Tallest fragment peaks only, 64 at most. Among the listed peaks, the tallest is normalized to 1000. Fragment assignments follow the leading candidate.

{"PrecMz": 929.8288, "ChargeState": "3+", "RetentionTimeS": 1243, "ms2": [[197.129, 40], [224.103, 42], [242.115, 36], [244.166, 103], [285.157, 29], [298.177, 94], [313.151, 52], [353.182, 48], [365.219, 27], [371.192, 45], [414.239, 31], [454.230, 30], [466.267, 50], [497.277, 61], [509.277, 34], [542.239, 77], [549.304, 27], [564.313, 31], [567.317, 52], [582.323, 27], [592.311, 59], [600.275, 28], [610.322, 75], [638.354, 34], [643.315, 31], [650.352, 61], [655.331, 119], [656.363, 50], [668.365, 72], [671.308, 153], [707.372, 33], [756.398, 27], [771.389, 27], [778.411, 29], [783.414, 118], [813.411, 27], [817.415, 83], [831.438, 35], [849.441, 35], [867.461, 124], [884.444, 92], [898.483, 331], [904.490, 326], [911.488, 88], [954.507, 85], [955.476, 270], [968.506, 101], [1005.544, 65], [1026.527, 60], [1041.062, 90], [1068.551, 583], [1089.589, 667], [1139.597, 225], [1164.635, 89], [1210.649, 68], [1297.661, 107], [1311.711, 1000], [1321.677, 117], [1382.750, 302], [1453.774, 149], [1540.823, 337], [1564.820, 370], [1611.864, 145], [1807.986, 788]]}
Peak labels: 244.166 y2; 898.483 y9; 564.313 y11 2+; 1311.711 y13; 656.363 y13 2+; 1382.750 y14; 1453.774 y15; 1540.823 y16; 1611.864 y17; 1807.986 y19; 904.490 y19 2+; 1005.544 y21 2+; 1041.062 y22 2+; 1089.589 y23 2+; 242.115 b3; 313.151 b4; 509.277 b6; 610.322 b7; 707.372 b8; 778.411 b9; 224.103 b3-H2O; 592.311 b7-H2O; 285.157 a4; 582.323 a7; 197.129 int(PV); 298.177 int(PVT); 353.182 int(SPAP); 365.219 int(PAPV); 371.192 int(TPAT); 414.239 int(PSTK); 466.267 int(PAPVT); 497.277 int(PVASAA); 542.239 int(PAAC[Carbamidomethyl]AA); 567.317 int(PVTPAT)
Proposed sequence: GSPAPVTPATTPVASAAPSTKPAAC[Carbamidomethyl]AAIPK
Confidence: very strong
Lower-ranked matches: n/a
Modifications: carbamidomethylation on C25
Theoretical neutral mass: 2786.4637 Da
Mass error: +0.3 ppm
Share of listed intensity explained: 62%
Bond coverage: 15 of 29
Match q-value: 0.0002
Source protein: Uncharacterized protein (PPAR00522_LOCUS8951, A0A7S0UYQ6)
Order taken from the database: G1-P3, P5-V6, P12-V13, P18-S19, T20-K21, P22-I28, P29-K30

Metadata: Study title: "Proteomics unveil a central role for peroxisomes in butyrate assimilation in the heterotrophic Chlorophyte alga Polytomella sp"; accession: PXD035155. The sample was prepared from Polytomella sp. SAG 198.80. Sample details: strain: SAG 198.80; material: cells; medium: HAP medium with acetate (1 gC/L); time: exponential growth phase. Digestion: trypsin. The measurements were made on Q Exactive HF.